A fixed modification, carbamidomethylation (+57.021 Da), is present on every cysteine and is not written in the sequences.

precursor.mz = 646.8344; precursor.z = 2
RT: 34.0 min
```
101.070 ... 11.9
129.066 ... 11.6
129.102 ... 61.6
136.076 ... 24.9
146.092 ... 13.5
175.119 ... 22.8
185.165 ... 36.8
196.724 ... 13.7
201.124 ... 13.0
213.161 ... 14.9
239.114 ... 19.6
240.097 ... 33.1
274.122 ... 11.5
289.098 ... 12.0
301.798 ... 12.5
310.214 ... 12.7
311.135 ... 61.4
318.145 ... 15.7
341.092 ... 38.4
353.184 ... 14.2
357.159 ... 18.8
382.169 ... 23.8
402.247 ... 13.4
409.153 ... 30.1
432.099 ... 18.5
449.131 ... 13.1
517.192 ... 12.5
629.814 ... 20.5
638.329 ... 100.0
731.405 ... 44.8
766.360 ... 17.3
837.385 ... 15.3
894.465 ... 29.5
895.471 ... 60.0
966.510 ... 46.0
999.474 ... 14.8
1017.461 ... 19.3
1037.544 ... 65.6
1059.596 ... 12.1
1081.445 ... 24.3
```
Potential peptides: {"QQAAYSELAGVR": "highly likely, 90%"}
Precursor mass error: +1.7 ppm
Matched intensity: 37%
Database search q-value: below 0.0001
Protein match: Hydantoinase (SMACR_01476, A0A8S8ZRW5)
Position in protein: 327-338
Organism: Sordaria macrospora
Neutral mass: 1291.654 Da
Residues the ladder does not order: Q1-A4, S6-L8, A9-V11
Peak assignments:
mz,ion
175.119,y1 +R
402.247,y4 +AGV
731.405,y7 +SEL
894.465,y8 +Y
239.114,b2-H2O
240.097,b2-NH3
311.135,b3-NH3
382.169,b4-NH3
101.070,a1
638.329,p-NH3++
136.076,immonium Y

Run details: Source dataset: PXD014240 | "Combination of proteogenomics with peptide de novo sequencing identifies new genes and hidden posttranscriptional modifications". Sample source (organism): Sordaria macrospora. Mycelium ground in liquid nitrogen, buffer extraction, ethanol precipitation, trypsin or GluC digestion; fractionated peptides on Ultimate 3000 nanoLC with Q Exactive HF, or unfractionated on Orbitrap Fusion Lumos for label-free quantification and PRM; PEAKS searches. Sample conditions: strain: R19027 (wild type); genotype: wild type; genome: PRJNA391581; material: mycelium; time: 7 days; medium: BMM liquid medium; method: trypsin digestion, pH 8. Digestion protease: trypsin.